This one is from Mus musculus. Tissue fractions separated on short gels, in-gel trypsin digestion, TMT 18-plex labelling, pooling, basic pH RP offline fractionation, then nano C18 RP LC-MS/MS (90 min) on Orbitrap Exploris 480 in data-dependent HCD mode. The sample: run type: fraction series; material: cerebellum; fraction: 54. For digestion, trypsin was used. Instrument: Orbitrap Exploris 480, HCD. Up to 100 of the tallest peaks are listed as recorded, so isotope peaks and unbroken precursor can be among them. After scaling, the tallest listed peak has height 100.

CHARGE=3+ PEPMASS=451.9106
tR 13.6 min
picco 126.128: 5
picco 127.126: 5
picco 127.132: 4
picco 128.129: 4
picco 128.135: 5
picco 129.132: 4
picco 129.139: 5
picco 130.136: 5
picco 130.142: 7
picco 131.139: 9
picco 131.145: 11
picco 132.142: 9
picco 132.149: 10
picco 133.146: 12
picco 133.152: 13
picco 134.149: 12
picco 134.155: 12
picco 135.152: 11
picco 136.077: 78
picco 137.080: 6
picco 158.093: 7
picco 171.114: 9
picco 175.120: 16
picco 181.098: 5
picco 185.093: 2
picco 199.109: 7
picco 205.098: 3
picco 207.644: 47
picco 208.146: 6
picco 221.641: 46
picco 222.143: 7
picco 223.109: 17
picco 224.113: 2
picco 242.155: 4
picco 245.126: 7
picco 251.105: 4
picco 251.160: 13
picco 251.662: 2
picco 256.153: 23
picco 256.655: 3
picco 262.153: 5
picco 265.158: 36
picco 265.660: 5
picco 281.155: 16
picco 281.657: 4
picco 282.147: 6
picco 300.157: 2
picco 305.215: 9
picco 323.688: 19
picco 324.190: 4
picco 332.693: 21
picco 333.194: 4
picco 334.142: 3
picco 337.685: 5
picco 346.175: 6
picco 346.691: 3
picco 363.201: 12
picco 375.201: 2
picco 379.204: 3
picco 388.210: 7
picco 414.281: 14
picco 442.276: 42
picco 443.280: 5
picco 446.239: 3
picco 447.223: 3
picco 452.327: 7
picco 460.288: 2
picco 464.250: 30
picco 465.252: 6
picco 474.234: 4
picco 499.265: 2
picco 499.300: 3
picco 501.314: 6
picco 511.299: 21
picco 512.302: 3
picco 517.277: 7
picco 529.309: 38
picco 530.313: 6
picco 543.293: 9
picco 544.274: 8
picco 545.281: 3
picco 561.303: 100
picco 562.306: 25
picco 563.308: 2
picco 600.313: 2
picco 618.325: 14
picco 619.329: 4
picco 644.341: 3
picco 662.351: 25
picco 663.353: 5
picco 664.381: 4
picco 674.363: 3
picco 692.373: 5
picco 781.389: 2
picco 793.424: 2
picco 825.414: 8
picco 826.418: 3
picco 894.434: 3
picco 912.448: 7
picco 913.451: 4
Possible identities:
1) (+304.21)-HSYTPTTSR: 99%
PTMs: a TMTpro tag on the N-terminus | Theoretical neutral mass: 1352.7009 Da | Bond coverage: 8 of 8 | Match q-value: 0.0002 | Protein match: Actin-binding LIM protein 1 (Ablim1, Q8K4G5) | Position in protein: 508-516 | Order taken from the database: none
Fragment matches:
175.120 → y1
262.153 → y2
363.201 → y3
464.250 → y4
561.303 → y5
281.155 → y5(2+)
662.351 → y6
825.414 → y7
912.448 → y8
442.276 → b1
221.641 → b1(2+)
529.309 → b2
265.158 → b2(2+)
692.373 → b3
346.691 → b3(2+)
793.424 → b4
158.093 → y1-NH3
245.126 → y2-NH3
346.175 → y3-NH3
447.223 → y4-NH3
543.293 → y5-H2O
544.274 → y5-NH3
644.341 → y6-H2O
894.434 → y8-H2O
511.299 → b2-H2O
256.153 → b2-H2O(2+)
674.363 → b3-H2O
337.685 → b3-H2O(2+)
388.210 → b4-H2O(2+)
414.281 → a1
501.314 → a2
664.381 → a3
446.239 → prec-NH3(3+)
171.114 → internal TP-CO
181.098 → internal TP-H2O
199.109 → internal TP
223.109 → internal SY-CO
251.105 → internal SY
282.147 → internal TPT-H2O
300.157 → internal TPT
136.077 → imm(Y)
305.215 → cleaved tag
126.128 → reporter
127.126 → reporter
127.132 → reporter
128.129 → reporter
128.135 → reporter
129.132 → reporter
129.139 → reporter
130.136 → reporter
130.142 → reporter
131.139 → reporter
131.145 → reporter
132.142 → reporter
132.149 → reporter
133.146 → reporter
133.152 → reporter
134.149 → reporter
134.155 → reporter
135.152 → reporter
137.080 → imm(Y) 13C
222.143 → b1(2+) 13C
224.113 → internal SY-CO 13C
256.655 → b2-H2O(2+) 13C
265.660 → b2(2+) 13C
281.657 → y5(2+) 13C
443.280 → b1 13C
465.252 → y4 13C
512.302 → b2-H2O 13C
530.313 → b2 13C
545.281 → y5-NH3 13C
562.306 → y5 13C
563.308 → y5 13C2
663.353 → y6 13C
826.418 → y7 13C
913.451 → y8 13C